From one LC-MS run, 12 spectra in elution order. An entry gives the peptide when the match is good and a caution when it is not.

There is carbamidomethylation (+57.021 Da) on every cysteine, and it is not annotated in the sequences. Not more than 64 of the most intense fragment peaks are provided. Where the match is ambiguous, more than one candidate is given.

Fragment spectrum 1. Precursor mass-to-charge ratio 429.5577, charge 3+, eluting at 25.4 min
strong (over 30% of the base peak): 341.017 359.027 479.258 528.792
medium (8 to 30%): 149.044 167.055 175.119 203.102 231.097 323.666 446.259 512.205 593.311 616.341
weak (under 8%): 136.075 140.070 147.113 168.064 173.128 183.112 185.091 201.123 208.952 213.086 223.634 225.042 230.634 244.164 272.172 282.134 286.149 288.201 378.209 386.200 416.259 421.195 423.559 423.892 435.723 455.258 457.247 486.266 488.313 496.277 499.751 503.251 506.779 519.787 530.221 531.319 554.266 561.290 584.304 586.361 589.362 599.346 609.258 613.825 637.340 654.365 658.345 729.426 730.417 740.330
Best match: TEVTTTPERPR (0.99)
Modified residues: none | Molecular formula: C53H91N17O20 | Calculated mass: 1285.6626 Da | Precursor error: -8.8 ppm | Matched intensity: 37% | Bond coverage: 7 of 10 | Measured neutral mass: 1285.651 Da | Cleavage: one end was not made by the enzyme
Fragment ions:
* 175.119 = y1
* 272.172 = y2
* 654.365 = y5
* 378.209 = y6(2+)
* 479.258 = y8(2+)
* 528.792 = y9(2+)
* 593.311 = y10(2+)
* 231.097 = b2
* 637.340 = y5-NH3
* 519.787 = y9-H2O(2+)
* 584.304 = y10-H2O(2+)
* 213.086 = b2-H2O
* 203.102 = a2
* 423.559 = precursor-H2O(3+)
* 423.892 = precursor-H2O(3+) iso1

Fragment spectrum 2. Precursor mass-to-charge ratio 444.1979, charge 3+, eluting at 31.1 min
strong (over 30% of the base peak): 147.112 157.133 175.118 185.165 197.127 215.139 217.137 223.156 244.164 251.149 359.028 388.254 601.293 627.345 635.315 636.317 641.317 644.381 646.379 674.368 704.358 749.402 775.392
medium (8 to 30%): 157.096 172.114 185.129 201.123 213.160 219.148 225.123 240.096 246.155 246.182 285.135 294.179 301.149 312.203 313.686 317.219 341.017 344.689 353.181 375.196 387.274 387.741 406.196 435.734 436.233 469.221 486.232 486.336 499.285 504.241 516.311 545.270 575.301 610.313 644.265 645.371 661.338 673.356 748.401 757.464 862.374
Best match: SPFHCTPEEAR (0.99)
Modified residues: only the fixed ones | Molecular formula: C56H83N17O19S | Calculated mass: 1329.5772 Da | Precursor error: -4.0 ppm | Matched intensity: 15% | Bond coverage: 6 of 10 | Measured neutral mass: 1329.572 Da | Cleavage: one end was not made by the enzyme
Fragment ions:
* 175.118 = y1
* 246.155 = y2
* 375.196 = y3
* 504.241 = y4
* 601.293 = y5
* 301.149 = y5(2+)
* 862.374 = y7
* 469.221 = b4
* 486.232 = y4-H2O
* 157.096 = a2

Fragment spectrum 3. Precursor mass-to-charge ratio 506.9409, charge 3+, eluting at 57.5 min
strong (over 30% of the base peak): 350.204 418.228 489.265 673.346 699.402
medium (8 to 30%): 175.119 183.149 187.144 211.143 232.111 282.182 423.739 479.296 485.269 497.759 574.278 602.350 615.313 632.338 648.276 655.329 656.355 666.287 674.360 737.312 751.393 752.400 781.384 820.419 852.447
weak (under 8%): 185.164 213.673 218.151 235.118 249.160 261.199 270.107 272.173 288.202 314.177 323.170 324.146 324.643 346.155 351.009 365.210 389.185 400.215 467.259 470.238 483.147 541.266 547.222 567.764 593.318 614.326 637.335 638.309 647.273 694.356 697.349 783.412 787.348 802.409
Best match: IISFDPFPLGWAR (0.70)
Measured neutral mass: 1517.801 Da
Fragment ions:
* 175.119 = y1
* 489.265 = y4
* 602.350 = y5
* 699.402 = y6
* 350.204 = y6(2+)
* 423.739 = y7(2+)
* 673.346 = b6
* 820.419 = b7
* 638.309 = y11-NH3(2+)
* 694.356 = y12-H2O(2+)
* 802.409 = b7-H2O

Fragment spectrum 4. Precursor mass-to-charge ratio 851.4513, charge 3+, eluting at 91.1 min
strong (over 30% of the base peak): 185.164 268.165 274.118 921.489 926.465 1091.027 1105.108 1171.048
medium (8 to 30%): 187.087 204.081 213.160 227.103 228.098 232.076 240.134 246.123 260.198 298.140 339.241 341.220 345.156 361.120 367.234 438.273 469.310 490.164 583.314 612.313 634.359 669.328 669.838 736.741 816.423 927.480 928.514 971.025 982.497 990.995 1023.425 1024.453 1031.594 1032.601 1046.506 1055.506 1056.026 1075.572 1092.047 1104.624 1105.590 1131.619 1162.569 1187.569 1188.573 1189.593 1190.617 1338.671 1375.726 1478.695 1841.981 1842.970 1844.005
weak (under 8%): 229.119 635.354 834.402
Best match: SWAPAVVPGSLIDQPSGQKPNYIK (0.90)
Modified residues: none | Molecular formula: C117H182N30O34 | Calculated mass: 2551.3435 Da | Precursor error: -4.5 ppm | Matched intensity: 36% | Bond coverage: 7 of 23 | Measured neutral mass: 2551.332 Da | Cleavage: one end was not made by the enzyme
Fragment ions:
* 260.198 = y2
* 634.359 = y5
* 1131.619 = y10
* 1841.981 = y17
* 921.489 = y17(2+)
* 971.025 = y18(2+)
* 1104.624 = y21(2+)
* 736.741 = y21(3+)
* 274.118 = b2
* 345.156 = b3
* 612.313 = b6
* 246.123 = a2
* 240.134 = internal APA
* 268.165 = internal PAV
* 367.234 = internal PAVV
* 583.314 = internal PGSLID
* 1842.970 = y17 iso1

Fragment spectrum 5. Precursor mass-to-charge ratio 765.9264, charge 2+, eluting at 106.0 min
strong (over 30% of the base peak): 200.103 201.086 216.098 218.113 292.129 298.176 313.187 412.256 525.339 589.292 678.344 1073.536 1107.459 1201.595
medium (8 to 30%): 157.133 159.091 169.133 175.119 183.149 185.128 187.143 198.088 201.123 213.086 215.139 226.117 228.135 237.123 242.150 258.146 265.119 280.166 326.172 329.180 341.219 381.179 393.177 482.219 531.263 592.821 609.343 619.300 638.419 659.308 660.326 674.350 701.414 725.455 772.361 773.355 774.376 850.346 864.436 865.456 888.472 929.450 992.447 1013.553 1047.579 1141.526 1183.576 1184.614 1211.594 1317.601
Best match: ALQVILSQPVTYQA (0.99)
Modified residues: none | Molecular formula: C70H115N17O21 | Calculated mass: 1529.8453 Da | Precursor error: -4.6 ppm | Matched intensity: 42% | Bond coverage: 10 of 13 | Measured neutral mass: 1529.838 Da | Cleavage: one end was not made by the enzyme
Fragment ions:
* 218.113 = y2
* 381.179 = y3
* 482.219 = y4
* 678.344 = y6
* 185.128 = b2
* 313.187 = b3
* 412.256 = b4
* 525.339 = b5
* 638.419 = b6
* 725.455 = b7
* 200.103 = y2-H2O
* 201.086 = y2-NH3
* 660.326 = y6-H2O
* 157.133 = a2
* 280.166 = internal PVT-H2O
* 298.176 = internal PVT
* 329.180 = internal LSQ
* 341.219 = internal LQV
* 393.177 = internal TYQ

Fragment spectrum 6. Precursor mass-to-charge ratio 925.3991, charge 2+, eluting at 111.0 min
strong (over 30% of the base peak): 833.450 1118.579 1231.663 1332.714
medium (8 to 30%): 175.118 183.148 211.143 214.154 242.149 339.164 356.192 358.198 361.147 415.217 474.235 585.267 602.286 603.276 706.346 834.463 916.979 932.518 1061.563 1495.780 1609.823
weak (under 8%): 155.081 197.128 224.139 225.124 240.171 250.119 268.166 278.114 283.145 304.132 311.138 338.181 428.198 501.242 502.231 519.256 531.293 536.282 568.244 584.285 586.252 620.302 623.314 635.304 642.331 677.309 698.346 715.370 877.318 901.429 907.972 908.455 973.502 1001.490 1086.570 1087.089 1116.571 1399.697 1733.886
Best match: YFYDQCPAVAGYGPIE (0.80)
Measured neutral mass: 1848.784 Da
Fragment ions:
* 358.198 = y3
* 415.217 = y4
* 635.304 = y6
* 706.346 = y7
* 973.502 = y10
* 311.138 = b2
* 877.318 = b6
* 283.145 = a2

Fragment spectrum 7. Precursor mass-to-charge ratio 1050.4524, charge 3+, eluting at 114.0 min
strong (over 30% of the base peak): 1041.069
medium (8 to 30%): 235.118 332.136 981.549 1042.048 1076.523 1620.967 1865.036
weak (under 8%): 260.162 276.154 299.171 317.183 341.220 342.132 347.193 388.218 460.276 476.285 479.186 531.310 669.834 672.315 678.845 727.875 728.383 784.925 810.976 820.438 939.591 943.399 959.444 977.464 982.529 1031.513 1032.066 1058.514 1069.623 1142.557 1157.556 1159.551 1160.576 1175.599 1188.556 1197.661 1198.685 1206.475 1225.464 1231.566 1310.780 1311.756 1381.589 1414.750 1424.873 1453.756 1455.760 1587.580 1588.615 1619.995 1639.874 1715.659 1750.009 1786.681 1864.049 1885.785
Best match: GILGYTEDQVVSCDFNSDSHSSTFDAGAGI (0.60)
Measured neutral mass: 3148.335 Da
Fragment ions:
* 260.162 = y3
* 317.183 = y4
* 388.218 = y5
* 341.220 = b4
* 977.464 = b9
* 1076.523 = b10
* 1175.599 = b11
* 1381.589 = b25(2+)
* 299.171 = y4-H2O
* 959.444 = b9-H2O
* 1058.514 = b10-H2O

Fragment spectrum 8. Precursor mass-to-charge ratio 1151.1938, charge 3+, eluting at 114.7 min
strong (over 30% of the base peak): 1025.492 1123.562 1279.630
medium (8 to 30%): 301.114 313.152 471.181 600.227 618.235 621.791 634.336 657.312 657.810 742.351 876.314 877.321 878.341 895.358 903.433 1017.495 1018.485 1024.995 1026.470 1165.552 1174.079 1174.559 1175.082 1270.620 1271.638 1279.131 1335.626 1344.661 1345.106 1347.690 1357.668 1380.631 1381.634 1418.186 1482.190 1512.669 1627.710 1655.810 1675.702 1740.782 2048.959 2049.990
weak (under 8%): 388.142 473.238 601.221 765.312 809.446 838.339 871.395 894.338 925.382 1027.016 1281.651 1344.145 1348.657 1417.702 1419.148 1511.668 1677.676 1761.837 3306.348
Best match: DANSTEFEPNTPVPLVIDMPEHN(deam)PGDLGGTMR (0.40)
Measured neutral mass: 3450.560 Da
Fragment ions:
* 634.336 = y6
* 903.433 = y9
* 1381.634 = y13
* 1512.669 = y14
* 1627.710 = y15
* 1740.782 = y16
* 2049.990 = y19
* 1025.492 = y19(2+)
* 1123.562 = y21(2+)
* 1174.079 = y22(2+)
* 1279.630 = y24(2+)
* 1344.145 = y25(2+)
* 1417.702 = y26(2+)
* 1482.190 = y27(2+)
* 301.114 = b3
* 388.142 = b4
* 618.235 = b6
* 765.312 = b7
* 894.338 = b8
* 1165.552 = y22-NH3(2+)
* 1270.620 = y24-H2O(2+)
* 1335.626 = y25-NH3(2+)
* 471.181 = b5-H2O
* 600.227 = b6-H2O
* 601.221 = b6-NH3
* 877.321 = b8-NH3
* 313.152 = internal PNT

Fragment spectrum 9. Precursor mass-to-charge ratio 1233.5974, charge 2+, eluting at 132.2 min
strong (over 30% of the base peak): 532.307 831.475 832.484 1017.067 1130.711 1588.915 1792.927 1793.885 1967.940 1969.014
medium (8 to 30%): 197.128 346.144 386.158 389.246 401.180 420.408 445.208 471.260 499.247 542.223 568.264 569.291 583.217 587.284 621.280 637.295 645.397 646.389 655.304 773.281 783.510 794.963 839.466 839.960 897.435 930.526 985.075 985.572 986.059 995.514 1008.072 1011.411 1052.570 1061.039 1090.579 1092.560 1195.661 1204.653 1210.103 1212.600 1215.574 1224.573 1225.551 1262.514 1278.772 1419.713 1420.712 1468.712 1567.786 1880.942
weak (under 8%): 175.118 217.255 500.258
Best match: AAEGGLSSPEFSELCVWLGSQIK isolated at M+1 (0.50); or AAEGGLSSPEFSELCVWLGSQ(deam)IK (0.40)
Measured neutral mass: 2465.180 Da (M+1 peak)
Fragment ions (first sequence):
* 532.307 = y5
* 645.397 = y6
* 831.475 = y7
* 930.526 = y8
* 1090.579 = y9
* 1419.713 = y12
* 1792.927 = y15
* 499.247 = b6
* 568.264 = b7-H2O
* 655.304 = b8-H2O
* 471.260 = a6
* 1224.573 = precursor-NH3(2+)
* 832.484 = y7 iso1
* 1420.712 = y12 iso1

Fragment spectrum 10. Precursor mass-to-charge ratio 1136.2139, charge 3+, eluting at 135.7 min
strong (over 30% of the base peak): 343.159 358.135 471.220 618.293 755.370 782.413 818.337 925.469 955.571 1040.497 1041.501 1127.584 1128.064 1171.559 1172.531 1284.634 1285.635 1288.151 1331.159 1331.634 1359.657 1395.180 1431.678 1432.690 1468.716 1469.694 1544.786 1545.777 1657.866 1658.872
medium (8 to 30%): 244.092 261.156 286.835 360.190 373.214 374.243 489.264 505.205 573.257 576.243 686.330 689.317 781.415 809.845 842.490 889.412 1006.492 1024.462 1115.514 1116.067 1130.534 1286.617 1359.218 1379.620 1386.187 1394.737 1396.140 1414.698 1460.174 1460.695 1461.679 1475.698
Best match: INDQFAGSSQQDSQ(deam)ELLLFLMDGLHEDLNK (0.40); or INDQFAGSSQQ(deam)DSQELLLFLMDGLHEDLNK (0.20); or INDQFAGSSQ(deam)QDSQELLLFLMDGLHEDLNK (0.20)
Measured neutral mass: 3405.620 Da
Fragment ions (first sequence):
* 261.156 = y2
* 374.243 = y3
* 489.264 = y4
* 755.370 = y6
* 925.469 = y8
* 1040.497 = y9
* 1171.559 = y10
* 1284.634 = y11
* 1431.678 = y12
* 1544.786 = y13
* 1657.866 = y14
* 1116.067 = y19(2+)
* 1331.159 = y23(2+)
* 1359.657 = y24(2+)
* 1468.716 = y26(2+)
* 343.159 = b3
* 471.220 = b4
* 618.293 = b5
* 689.317 = b6
* 1395.180 = b25(2+)
* 1006.492 = y17-NH3(2+)
* 1386.187 = y25-H2O(2+)
* 1460.174 = y26-NH3(2+)
* 1130.534 = precursor-NH3(3+)
* 244.092 = internal DQ
* 358.135 = internal NDQ
* 505.205 = internal NDQF
* 1041.501 = y9 iso1
* 1285.635 = y11 iso1
* 1432.690 = y12 iso1
* 1545.777 = y13 iso1
* 1658.872 = y14 iso1

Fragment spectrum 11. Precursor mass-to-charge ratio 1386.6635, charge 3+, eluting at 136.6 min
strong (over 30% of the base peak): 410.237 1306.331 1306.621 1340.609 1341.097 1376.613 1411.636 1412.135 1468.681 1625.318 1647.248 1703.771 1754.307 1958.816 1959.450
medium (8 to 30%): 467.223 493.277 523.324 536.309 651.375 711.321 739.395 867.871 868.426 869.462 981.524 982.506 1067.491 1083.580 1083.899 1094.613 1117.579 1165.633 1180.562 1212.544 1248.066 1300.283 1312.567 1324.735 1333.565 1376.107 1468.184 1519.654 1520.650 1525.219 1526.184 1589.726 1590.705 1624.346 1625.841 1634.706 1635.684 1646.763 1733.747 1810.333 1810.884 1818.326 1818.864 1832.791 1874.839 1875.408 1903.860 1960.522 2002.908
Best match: unassigned
Measured neutral mass: 4156.969 Da

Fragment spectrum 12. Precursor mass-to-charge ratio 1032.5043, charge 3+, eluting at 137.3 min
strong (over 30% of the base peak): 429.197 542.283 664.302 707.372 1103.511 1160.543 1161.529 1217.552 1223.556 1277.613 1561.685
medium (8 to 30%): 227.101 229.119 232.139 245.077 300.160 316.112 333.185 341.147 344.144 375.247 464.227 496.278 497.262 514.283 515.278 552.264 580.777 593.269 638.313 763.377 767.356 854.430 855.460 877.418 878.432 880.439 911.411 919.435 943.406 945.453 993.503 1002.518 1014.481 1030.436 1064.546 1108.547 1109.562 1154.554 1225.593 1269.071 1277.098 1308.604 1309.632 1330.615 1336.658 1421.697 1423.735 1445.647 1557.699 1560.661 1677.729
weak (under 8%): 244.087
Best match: LAEDLPPNTLDELIDDLGGPENVAEMTGR isolated at M+1 (0.95)
Modified residues: none | Molecular formula: C131H212N34O50S | Calculated mass: 3093.4812 Da | Matched intensity: 45% | Bond coverage: 16 of 28 | Measured neutral mass: 3094.491 Da (M+1 peak)
Fragment ions:
* 232.139 = y2
* 333.185 = y3
* 464.227 = y4
* 593.269 = y5
* 664.302 = y6
* 763.377 = y7
* 877.418 = y8
* 1103.511 = y10
* 552.264 = y10(2+)
* 1160.543 = y11
* 580.777 = y11(2+)
* 1217.552 = y12
* 1330.615 = y13
* 1445.647 = y14
* 1277.098 = y24(2+)
* 429.197 = b4
* 542.283 = b5
* 1064.546 = b10
* 1421.697 = b13
* 514.283 = a5
* 316.112 = internal AED
* 344.144 = internal IDD
* 638.313 = internal PPNTLD

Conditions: The sample was obtained from Cricetulus griseus. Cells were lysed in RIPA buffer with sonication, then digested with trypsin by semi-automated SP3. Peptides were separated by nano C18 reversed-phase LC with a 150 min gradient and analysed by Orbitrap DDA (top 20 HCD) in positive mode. Experimental condition: strain: CHO-K1 (monoclonal antibody producing); material: cells; medium: SFM-II; treatment: temperature shift to 31 °C. The digesting enzyme was trypsin. Acquired on Orbitrap Eclipse with HCD.